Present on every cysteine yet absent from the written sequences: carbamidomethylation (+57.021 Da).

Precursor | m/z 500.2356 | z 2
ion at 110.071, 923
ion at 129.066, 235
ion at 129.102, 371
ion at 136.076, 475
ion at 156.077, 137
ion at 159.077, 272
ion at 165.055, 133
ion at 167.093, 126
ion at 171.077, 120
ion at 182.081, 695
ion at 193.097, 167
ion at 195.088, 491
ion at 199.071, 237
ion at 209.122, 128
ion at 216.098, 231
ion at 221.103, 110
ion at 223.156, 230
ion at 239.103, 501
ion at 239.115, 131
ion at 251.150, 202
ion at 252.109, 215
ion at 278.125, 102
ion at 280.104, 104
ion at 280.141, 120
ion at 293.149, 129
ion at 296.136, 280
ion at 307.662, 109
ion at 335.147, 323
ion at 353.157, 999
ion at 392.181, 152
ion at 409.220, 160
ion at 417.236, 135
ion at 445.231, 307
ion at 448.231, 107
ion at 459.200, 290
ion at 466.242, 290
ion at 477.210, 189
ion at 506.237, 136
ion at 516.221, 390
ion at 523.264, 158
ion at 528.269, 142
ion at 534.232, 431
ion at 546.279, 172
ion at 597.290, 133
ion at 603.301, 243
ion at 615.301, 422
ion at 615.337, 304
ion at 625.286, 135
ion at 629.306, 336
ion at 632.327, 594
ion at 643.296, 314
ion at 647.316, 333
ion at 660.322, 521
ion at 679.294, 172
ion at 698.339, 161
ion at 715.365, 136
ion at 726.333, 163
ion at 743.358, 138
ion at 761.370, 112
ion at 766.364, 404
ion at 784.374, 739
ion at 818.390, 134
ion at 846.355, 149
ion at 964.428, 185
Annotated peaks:
Imm-H 110.071
Imm-Y 136.076
internal TG 159.077
internal GH-CO 167.093
y1 182.081
internal GH 195.088
b2-NH3 199.071
b2 216.098
internal HT-H2O 221.103
internal HI-CO 223.156
y2 239.103
internal HT 239.115
internal HI 251.150
internal NH 252.109
internal GHT-H2O 278.125
internal GHT 296.136
b3-H2O 335.147
b3 353.157
internal IGHT 409.220
internal HIGH 445.231
b4-H2O 448.231
y4-H2O 459.200
b4 466.242
y4 477.210
b5-NH3 506.237
y5-H2O 516.221
b5 523.264
y5 534.232
y6-H2O 629.306
a6 632.327
b6-NH3 643.296
y6 647.316
b6 660.322
b7-H2O 743.358
b7 761.370
y7-H2O 766.364
y7 784.374
b8 818.390
Proposed peptides: {"TNHIGHTGY": "99%"}
Cleavages seen: 7 of 8; From protein: Small ribosomal subunit protein RACK1 (rack-1, Q21215); Taxon: Caenorhabditis elegans; Residues the ladder does not order: T1-N2

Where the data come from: The sample under study is from Caenorhabditis elegans. Sample details: strain: syp-4::ha(ie29); gfp::cosa-1(meIs8); genotype: HA-tagged SYP-4, GFP-tagged COSA-1; material: meiotic nuclei from germline; time: young adult (48 hours after L1); medium: peptone-enriched nematode growth medium with E. coli OP50; treatment: bait: anti-HA antibody (SYP-4::HA); extract: anti-HA immunoprecipitation, in-gel digestion. Digestion protease: chymotrypsin.